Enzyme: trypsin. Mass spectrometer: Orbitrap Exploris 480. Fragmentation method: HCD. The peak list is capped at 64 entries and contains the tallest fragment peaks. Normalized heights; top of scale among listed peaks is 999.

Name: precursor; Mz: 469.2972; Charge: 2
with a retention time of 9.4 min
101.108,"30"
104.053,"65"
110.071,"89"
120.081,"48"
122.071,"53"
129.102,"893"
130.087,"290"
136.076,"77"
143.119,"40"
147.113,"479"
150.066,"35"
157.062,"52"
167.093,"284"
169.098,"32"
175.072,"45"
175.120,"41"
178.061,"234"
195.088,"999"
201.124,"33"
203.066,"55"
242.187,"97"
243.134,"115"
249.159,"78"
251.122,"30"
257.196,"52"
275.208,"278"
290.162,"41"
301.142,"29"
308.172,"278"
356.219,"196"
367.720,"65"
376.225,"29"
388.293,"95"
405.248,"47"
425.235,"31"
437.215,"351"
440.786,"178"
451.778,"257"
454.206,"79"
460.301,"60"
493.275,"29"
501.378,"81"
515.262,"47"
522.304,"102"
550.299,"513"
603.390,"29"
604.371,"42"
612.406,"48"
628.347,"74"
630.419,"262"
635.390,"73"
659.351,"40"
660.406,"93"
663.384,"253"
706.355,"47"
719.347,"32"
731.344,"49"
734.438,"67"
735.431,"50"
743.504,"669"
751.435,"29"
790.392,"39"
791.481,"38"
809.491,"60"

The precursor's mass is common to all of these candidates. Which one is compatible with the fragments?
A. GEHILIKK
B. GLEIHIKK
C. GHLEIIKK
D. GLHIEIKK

C
Matched b and y ions per candidate: 9 for A, 7 for B, 13 for C and 9 for D.

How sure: almost certain
Explained peaks: y1 = 147.11; y2 = 275.21; y3 = 388.29; y4 = 501.38; y5 = 630.42; y6 = 743.50; y7 2+ = 440.79; b2 = 195.09; b3 = 308.17; b4 = 437.22; b5 = 550.30; b6 = 663.38; b7 = 791.48; y1-H2O = 129.10; y1-NH3 = 130.09; y2-H2O = 257.20; y5-H2O = 612.41; b3-H2O = 290.16; a2 = 167.09; a5 = 522.30; a6 = 635.39; internal IK = 242.19; internal LE = 243.13; internal LEI = 356.22; internal HLEI = 493.28; K immonium = 101.11; H immonium = 110.07